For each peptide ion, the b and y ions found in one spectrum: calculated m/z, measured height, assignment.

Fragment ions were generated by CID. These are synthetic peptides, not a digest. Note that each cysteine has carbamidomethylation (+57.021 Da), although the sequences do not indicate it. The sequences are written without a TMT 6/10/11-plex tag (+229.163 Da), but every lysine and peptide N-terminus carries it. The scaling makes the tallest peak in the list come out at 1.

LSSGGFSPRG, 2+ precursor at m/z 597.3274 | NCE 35
329.193 / 0.110 [y3]
339.172 / 0.020 [y7(2+)]
343.254 / 0.330 [b1]
416.225 / 0.080 [y4]
430.286 / 0.190 [b2]
517.318 / 0.130 [b3]
559.811 / 0.890 [b9(2+)]
563.294 / 0.050 [y5]
574.340 / 0.160 [b4]
620.315 / 0.050 [y6]
631.361 / 0.160 [b5]
677.337 / 0.170 [y7]
764.369 / 0.270 [y8]
778.430 / 0.400 [b6]
851.401 / 0.920 [y9]
865.462 / 1.000 [b7]
962.514 / 0.020 [b8]

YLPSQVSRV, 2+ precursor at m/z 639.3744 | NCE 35
230.648 / 0.020 [y4(2+)]
294.677 / 0.020 [y5(2+)]
361.219 / 0.030 [y3]
386.719 / 0.010 [y7(2+)]
393.234 / 0.540 [b1]
443.261 / 0.010 [y8(2+)]
460.288 / 0.040 [y4]
506.318 / 0.730 [b2]
580.835 / 0.570 [b8(2+)]
588.346 / 0.020 [y5]
603.370 / 0.020 [b3]
675.378 / 0.020 [y6]
690.402 / 0.070 [b4]
772.431 / 1.000 [y7]
818.461 / 0.290 [b5]
885.515 / 0.430 [y8]
917.529 / 0.200 [b6]
1004.561 / 0.090 [b7]

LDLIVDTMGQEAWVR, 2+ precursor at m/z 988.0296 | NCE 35
343.254 / 0.070 [b1]
458.281 / 0.690 [b2]
460.267 / 0.030 [y3]
531.304 / 0.150 [y4]
571.365 / 0.380 [b3]
660.346 / 0.030 [y5]
684.449 / 0.460 [b4]
783.518 / 0.250 [b5]
788.405 / 0.030 [y6]
845.426 / 0.160 [y7]
898.545 / 0.760 [b6]
976.467 / 0.050 [y8]
999.592 / 0.060 [b7]
1077.515 / 1.000 [y9]
1130.633 / 0.070 [b8]
1187.654 / 0.040 [b9]
1192.542 / 0.330 [y10]
1291.610 / 0.450 [y11]
1315.713 / 0.050 [b10]
1404.694 / 0.210 [y12]
1444.755 / 0.100 [b11]
1515.793 / 0.070 [b12]
1517.778 / 0.370 [y13]
1632.805 / 0.140 [y14]
1701.872 / 0.020 [b13]
1800.940 / 0.040 [b14]

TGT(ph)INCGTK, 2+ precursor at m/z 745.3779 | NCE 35
331.218 / 0.050 [b1]
376.276 / 0.180 [y1]
388.239 / 0.040 [b2]
404.713 / 0.010 [y5(2+)]
461.255 / 0.010 [y6(2+)]
477.323 / 0.050 [y2]
534.345 / 0.150 [y3]
569.253 / 0.090 [b3]
580.273 / 0.020 [y8(2+)]
682.337 / 0.170 [b4]
694.376 / 0.210 [y4]
796.380 / 0.120 [b5]
808.418 / 0.370 [y5]
921.503 / 1.000 [y6]
956.411 / 0.020 [b6]
1013.432 / 0.030 [b7]
1102.516 / 0.010 [y7]
1114.480 / 0.030 [b8]
1159.538 / 0.020 [y8]

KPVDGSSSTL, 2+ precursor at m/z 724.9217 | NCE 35
407.214 / 0.031 [y4]
478.302 / 0.094 [b5(2+)]
494.246 / 0.031 [y5]
521.818 / 0.375 [b6(2+)]
551.267 / 0.219 [y6]
565.335 / 0.625 [b7(2+)]
587.428 / 1.000 [b1]
608.851 / 0.875 [b8(2+)]
659.374 / 0.875 [b9(2+)]
666.294 / 0.062 [y7]
684.481 / 0.062 [b2]
783.549 / 0.125 [b3]
862.415 / 0.469 [y9]
898.576 / 0.312 [b4]
955.598 / 0.031 [b5]
1042.630 / 0.062 [b6]
1129.662 / 0.094 [b7]
1216.694 / 0.031 [b8]

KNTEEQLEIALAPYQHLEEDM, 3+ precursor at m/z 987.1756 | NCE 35
466.284 / 0.020 [b4(2+)]
530.806 / 0.070 [b5(2+)]
581.248 / 0.030 [y9(2+)]
587.428 / 0.010 [b1]
594.835 / 0.100 [b6(2+)]
651.377 / 0.230 [b7(2+)]
701.471 / 0.050 [b2]
715.898 / 0.520 [b8(2+)]
772.440 / 0.450 [b9(2+)]
773.313 / 0.580 [y6]
807.959 / 1.000 [b10(2+)]
864.501 / 0.440 [b11(2+)]
886.432 / 0.020 [y15(2+)]
900.019 / 0.590 [b12(2+)]
931.561 / 0.040 [b4]
1014.983 / 0.020 [y17(2+)]
1030.077 / 0.020 [b14(2+)]
1060.604 / 0.020 [b5]
1064.435 / 0.020 [y8]
1094.107 / 0.050 [b15(2+)]
1161.488 / 0.570 [y9]
1162.636 / 0.370 [b16(2+)]
1188.662 / 0.020 [b6]
1219.178 / 0.010 [b17(2+)]
1232.525 / 0.250 [y10]
1283.699 / 0.050 [b18(2+)]
1301.747 / 0.020 [b7]
1345.609 / 0.090 [y11]
1405.734 / 0.010 [b20(2+)]
1416.646 / 0.090 [y12]
1430.789 / 0.020 [b8]
1529.730 / 0.030 [y13]
1543.873 / 0.010 [b9]
1658.773 / 0.010 [y14]
1799.031 / 0.020 [b12]